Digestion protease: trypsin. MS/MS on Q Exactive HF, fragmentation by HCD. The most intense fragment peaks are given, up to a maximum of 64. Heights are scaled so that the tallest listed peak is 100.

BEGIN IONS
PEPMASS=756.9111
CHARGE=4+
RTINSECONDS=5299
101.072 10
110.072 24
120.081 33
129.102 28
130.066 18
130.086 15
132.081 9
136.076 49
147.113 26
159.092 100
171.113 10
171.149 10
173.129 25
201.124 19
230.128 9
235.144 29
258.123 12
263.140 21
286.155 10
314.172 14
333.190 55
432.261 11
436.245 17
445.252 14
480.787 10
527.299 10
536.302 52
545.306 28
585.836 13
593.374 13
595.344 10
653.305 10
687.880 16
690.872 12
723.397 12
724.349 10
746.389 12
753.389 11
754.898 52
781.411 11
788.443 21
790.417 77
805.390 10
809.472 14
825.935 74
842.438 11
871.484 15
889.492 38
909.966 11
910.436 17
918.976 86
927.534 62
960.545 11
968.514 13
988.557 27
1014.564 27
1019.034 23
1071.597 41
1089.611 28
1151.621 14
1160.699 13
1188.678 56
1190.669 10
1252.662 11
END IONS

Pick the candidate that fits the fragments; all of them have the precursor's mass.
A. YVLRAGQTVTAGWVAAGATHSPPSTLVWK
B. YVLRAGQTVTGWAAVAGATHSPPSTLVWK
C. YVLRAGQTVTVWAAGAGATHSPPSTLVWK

C

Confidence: 0.99
Peak identities: 147.11 = y(1), 333.19 = y(2), 432.26 = y(3), 927.53 = y(8), 1014.56 = y(9), 1151.62 = y(10), 1252.66 = y(11), 690.87 = y(13)^2+, 754.90 = y(15)^2+, 790.42 = y(16)^2+, 825.94 = y(17)^2+, 918.98 = y(18)^2+, 968.51 = y(19)^2+, 1019.03 = y(20)^2+, 746.39 = y(22)^3+, 263.14 = b(2), 788.44 = b(7), 889.49 = b(8), 445.25 = b(8)^2+, 988.56 = b(9), 1089.61 = b(10), 545.31 = b(10)^2+, 1188.68 = b(11), 687.88 = b(12)^2+, 723.40 = b(13)^2+, 129.10 = y(1)-18, 130.09 = y(1)-17, 781.41 = y(16)-18^2+, 909.97 = y(18)-18^2+, 871.48 = b(8)-18, 436.25 = b(8)-18^2+, 1071.60 = b(10)-18, 536.30 = b(10)-18^2+, 585.84 = b(11)-18^2+, 235.14 = a(2), 173.13 = int. TV-28, 201.12 = int. TV, 230.13 = int. WA-28, 258.12 = int. WA, 286.16 = int. VW, 595.34 = int. PPSTLV, 101.07 = imm. Q, 110.07 = imm. H, 136.08 = imm. Y, 159.09 = imm. W